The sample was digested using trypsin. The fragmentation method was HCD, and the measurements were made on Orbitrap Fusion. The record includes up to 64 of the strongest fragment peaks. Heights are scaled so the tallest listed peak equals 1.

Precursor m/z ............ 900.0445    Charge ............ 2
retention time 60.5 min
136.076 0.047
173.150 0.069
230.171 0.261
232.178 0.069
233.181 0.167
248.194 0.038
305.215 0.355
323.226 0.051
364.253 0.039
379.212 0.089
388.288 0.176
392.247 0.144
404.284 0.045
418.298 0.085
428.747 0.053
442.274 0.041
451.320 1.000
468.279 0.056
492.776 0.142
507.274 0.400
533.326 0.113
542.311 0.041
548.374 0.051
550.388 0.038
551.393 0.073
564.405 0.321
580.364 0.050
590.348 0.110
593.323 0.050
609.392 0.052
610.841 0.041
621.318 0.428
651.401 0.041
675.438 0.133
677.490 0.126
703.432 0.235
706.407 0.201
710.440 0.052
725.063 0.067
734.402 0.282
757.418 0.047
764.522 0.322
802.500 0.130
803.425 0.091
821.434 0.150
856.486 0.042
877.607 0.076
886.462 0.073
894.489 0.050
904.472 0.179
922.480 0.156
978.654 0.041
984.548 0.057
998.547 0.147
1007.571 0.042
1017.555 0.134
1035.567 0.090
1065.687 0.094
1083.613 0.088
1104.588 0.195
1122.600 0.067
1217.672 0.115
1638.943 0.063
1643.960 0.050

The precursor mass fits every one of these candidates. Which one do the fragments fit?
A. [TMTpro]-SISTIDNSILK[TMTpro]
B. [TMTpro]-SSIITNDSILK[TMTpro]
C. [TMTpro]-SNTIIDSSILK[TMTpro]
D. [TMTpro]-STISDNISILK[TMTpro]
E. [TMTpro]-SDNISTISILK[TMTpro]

Best fit: E
b and y ions with a match: 7 for A, 7 for B, 7 for C, 9 for D and 15 for E.

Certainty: 99%
Fragment annotation: 451.320 (y1), 621.318 (b3), 507.274 (b2), 305.215 (tag ion), 764.522 (y4), 564.405 (y2), 734.402 (b4), 706.407 (a4), 1104.588 (b8-H2O), 904.472 (b6-H2O), 922.480 (b6), 821.434 (b5), 392.247 (b1), 1017.555 (b7-H2O), 677.490 (y3), 1217.672 (b9-H2O), 1065.687 (y7), 803.425 (b5-H2O), 1035.567 (b7), 877.607 (y5), 1122.600 (b8), 894.489 (a6), 593.323 (a3), 1007.571 (a7), 978.654 (y6), 364.253 (a1)
Likely also present: [TMTpro]-LDGLVPSYAEK[TMTpro] (2+, m/z 900.52): 533.326 (b2), 580.364 (y2), 590.348 (b3), 651.401 (y3), 703.432 (b4), 802.500 (b5), 998.547 (y6)